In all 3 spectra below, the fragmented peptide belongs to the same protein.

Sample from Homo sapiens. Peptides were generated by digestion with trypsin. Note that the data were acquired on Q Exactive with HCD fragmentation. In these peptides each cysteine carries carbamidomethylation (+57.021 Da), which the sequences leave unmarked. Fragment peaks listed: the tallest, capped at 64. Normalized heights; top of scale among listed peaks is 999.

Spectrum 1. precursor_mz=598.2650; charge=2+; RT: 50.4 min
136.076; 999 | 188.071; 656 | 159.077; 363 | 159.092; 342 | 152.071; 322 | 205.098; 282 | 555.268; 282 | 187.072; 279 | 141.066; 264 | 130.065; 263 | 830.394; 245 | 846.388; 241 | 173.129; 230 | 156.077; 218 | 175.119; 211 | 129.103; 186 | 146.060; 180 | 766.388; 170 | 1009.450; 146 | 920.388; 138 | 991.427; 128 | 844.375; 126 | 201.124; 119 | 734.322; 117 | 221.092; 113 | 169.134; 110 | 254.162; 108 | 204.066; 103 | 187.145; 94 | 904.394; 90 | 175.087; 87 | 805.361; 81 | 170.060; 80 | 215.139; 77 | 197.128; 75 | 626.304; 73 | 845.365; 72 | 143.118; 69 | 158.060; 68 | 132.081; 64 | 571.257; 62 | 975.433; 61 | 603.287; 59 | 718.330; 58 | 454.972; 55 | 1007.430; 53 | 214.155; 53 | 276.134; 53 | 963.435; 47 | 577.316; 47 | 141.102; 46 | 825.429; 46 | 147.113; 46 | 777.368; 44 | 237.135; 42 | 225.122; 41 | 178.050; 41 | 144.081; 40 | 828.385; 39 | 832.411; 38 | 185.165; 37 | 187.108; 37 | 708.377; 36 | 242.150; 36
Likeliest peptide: GEYPRWDSW (very strong, 98%)
Peak annotations:
136.076; 999 = immonium Y | 188.071; 656 = unknown | 159.077; 363 = a2 | 159.092; 342 = immonium W | 152.071; 322 = unknown | 205.098; 282 = y1 | 555.268; 282 = int PRWD | 187.072; 279 = b2 | 141.066; 264 = unknown | 130.065; 263 = unknown | 830.394; 245 = unknown | 846.388; 241 = y6 | 173.129; 230 = unknown | 156.077; 218 = unknown | 175.119; 211 = unknown | 129.103; 186 = unknown | 146.060; 180 = unknown | 766.388; 170 = unknown | 1009.450; 146 = y7 | 920.388; 138 = unknown | 991.427; 128 = b8 | 844.375; 126 = unknown | 201.124; 119 = unknown | 734.322; 117 = unknown | 221.092; 113 = unknown | 169.134; 110 = unknown | 254.162; 108 = unknown | 204.066; 103 = unknown | 187.145; 94 = unknown | 904.394; 90 = b7 | 175.087; 87 = unknown | 805.361; 81 = unknown | 170.060; 80 = unknown | 215.139; 77 = unknown | 197.128; 75 = unknown | 626.304; 73 = unknown | 845.365; 72 = unknown | 143.118; 69 = unknown | 158.060; 68 = unknown | 132.081; 64 = unknown | 571.257; 62 = unknown | 975.433; 61 = unknown | 603.287; 59 = b5 | 718.330; 58 = unknown | 454.972; 55 = unknown | 1007.430; 53 = unknown | 214.155; 53 = unknown | 276.134; 53 = unknown | 963.435; 47 = a8 | 577.316; 47 = unknown | 141.102; 46 = unknown | 825.429; 46 = unknown | 147.113; 46 = unknown | 777.368; 44 = unknown | 237.135; 42 = unknown | 225.122; 41 = unknown | 178.050; 41 = unknown | 144.081; 40 = unknown | 828.385; 39 = y6-18 | 832.411; 38 = unknown | 185.165; 37 = unknown | 187.108; 37 = unknown | 708.377; 36 = unknown | 242.150; 36 = unknown

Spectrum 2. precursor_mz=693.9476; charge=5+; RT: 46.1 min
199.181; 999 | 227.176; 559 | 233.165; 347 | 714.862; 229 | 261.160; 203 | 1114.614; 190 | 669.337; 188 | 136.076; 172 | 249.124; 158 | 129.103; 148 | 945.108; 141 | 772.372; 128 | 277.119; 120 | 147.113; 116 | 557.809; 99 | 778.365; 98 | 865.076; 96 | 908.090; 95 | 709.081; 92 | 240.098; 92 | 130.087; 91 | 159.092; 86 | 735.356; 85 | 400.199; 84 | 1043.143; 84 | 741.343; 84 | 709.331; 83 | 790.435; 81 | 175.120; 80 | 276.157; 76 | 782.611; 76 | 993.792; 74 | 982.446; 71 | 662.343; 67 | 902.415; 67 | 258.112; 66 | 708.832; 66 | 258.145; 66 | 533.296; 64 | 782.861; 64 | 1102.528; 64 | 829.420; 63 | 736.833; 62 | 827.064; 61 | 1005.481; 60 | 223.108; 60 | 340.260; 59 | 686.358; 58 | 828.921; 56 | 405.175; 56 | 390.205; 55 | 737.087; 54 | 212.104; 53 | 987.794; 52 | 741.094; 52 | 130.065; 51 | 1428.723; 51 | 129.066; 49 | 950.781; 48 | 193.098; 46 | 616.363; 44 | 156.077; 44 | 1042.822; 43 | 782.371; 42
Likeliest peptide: IIIFEQENFQGHSHELN[Deamidated]GPCPNLKETGVEK (very strong, 98%)
Peak annotations:
199.181; 999 = a2 | 227.176; 559 = b2 | 233.165; 347 = int IF-28 | 714.862; 229 = y13^2+ | 261.160; 203 = int IF | 1114.614; 190 = y10 | 669.337; 188 = unknown | 136.076; 172 = unknown | 249.124; 158 = int FE-28 | 129.103; 148 = y1-18 | 945.108; 141 = unknown | 772.372; 128 = b13^2+ | 277.119; 120 = int FE | 147.113; 116 = y1 | 557.809; 99 = y10^2+ | 778.365; 98 = unknown | 865.076; 96 = y23^3+ | 908.090; 95 = y24^3+ | 709.081; 92 = unknown | 240.098; 92 = unknown | 130.087; 91 = y1-17 | 159.092; 86 = unknown | 735.356; 85 = y20^3+ | 400.199; 84 = unknown | 1043.143; 84 = unknown | 741.343; 84 = unknown | 709.331; 83 = unknown | 790.435; 81 = y7 | 175.120; 80 = unknown | 276.157; 76 = y2 | 782.611; 76 = unknown | 993.792; 74 = y26^3+ | 982.446; 71 = unknown | 662.343; 67 = y6 | 902.415; 67 = unknown | 258.112; 66 = unknown | 708.832; 66 = unknown | 258.145; 66 = y2-18 | 533.296; 64 = y5 | 782.861; 64 = unknown | 1102.528; 64 = y20^2+ | 829.420; 63 = y15^2+ iso1 | 736.833; 62 = unknown | 827.064; 61 = y22^3+ | 1005.481; 60 = y18^2+ | 223.108; 60 = unknown | 340.260; 59 = b3 | 686.358; 58 = y12^2+ | 828.921; 56 = y15^2+ | 405.175; 56 = int FEQ | 390.205; 55 = int IFE | 737.087; 54 = unknown | 212.104; 53 = int PN | 987.794; 52 = unknown | 741.094; 52 = unknown | 130.065; 51 = unknown | 1428.723; 51 = y13 | 129.066; 49 = unknown | 950.781; 48 = y25^3+ | 193.098; 46 = unknown | 616.363; 44 = b5 | 156.077; 44 = unknown | 1042.822; 43 = y27^3+ | 782.371; 42 = unknown

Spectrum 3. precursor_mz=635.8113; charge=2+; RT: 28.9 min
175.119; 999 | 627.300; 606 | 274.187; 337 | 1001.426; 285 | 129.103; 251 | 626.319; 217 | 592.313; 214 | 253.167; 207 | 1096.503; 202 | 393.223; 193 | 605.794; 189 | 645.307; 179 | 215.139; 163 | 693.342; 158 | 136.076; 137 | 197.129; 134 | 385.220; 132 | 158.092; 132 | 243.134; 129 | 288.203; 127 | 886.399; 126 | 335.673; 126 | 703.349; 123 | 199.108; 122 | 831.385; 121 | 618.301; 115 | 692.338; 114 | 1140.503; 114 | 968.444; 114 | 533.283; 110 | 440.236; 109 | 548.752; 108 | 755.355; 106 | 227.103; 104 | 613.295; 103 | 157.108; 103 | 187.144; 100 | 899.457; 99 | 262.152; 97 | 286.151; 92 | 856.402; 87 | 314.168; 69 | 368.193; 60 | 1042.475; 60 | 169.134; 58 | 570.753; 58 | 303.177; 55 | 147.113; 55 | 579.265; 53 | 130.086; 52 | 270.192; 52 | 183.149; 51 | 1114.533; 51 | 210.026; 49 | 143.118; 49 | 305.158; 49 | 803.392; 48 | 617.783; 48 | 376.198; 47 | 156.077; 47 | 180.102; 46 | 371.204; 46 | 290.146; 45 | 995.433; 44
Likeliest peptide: IRDMQ[Deamidated]WHQR (very strong, 99%)
Peak annotations:
175.119; 999 = y1 | 627.300; 606 = prec-17^2+ | 274.187; 337 = unknown | 1001.426; 285 = y7 | 129.103; 251 = unknown | 626.319; 217 = y4 | 592.313; 214 = unknown | 253.167; 207 = b2-17 | 1096.503; 202 = b8 | 393.223; 193 = unknown | 605.794; 189 = unknown | 645.307; 179 = b5 | 215.139; 163 = unknown | 693.342; 158 = unknown | 136.076; 137 = unknown | 197.129; 134 = unknown | 385.220; 132 = b3 | 158.092; 132 = y1-17 | 243.134; 129 = unknown | 288.203; 127 = unknown | 886.399; 126 = y6 | 335.673; 126 = unknown | 703.349; 123 = unknown | 199.108; 122 = unknown | 831.385; 121 = b6 | 618.301; 115 = unknown | 692.338; 114 = unknown | 1140.503; 114 = y8-17 | 968.444; 114 = b7 | 533.283; 110 = unknown | 440.236; 109 = y3 | 548.752; 108 = b8^2+ | 755.355; 106 = y5 | 227.103; 104 = unknown | 613.295; 103 = unknown | 157.108; 103 = y1-18 | 187.144; 100 = unknown | 899.457; 99 = unknown | 262.152; 97 = unknown | 286.151; 92 = y2-17 | 856.402; 87 = unknown | 314.168; 69 = unknown | 368.193; 60 = b3-17 | 1042.475; 60 = unknown | 169.134; 58 = unknown | 570.753; 58 = y8-17^2+ | 303.177; 55 = y2 | 147.113; 55 = unknown | 579.265; 53 = y8^2+ | 130.086; 52 = unknown | 270.192; 52 = b2 | 183.149; 51 = unknown | 1114.533; 51 = unknown | 210.026; 49 = unknown | 143.118; 49 = unknown | 305.158; 49 = unknown | 803.392; 48 = a6 | 617.783; 48 = unknown | 376.198; 47 = unknown | 156.077; 47 = unknown | 180.102; 46 = unknown | 371.204; 46 = unknown | 290.146; 45 = unknown | 995.433; 44 = unknown

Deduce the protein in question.
Beta-crystallin B2 (CRYBB2, P43320).

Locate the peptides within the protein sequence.
IIIFEQENFQGHSHELNGPCPNLKETGVEK (19-48), GEYPRWDSW (77-85), IRDMQWHQR (190-198).

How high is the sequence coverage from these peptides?
In residues: 48 of 205, or 23%.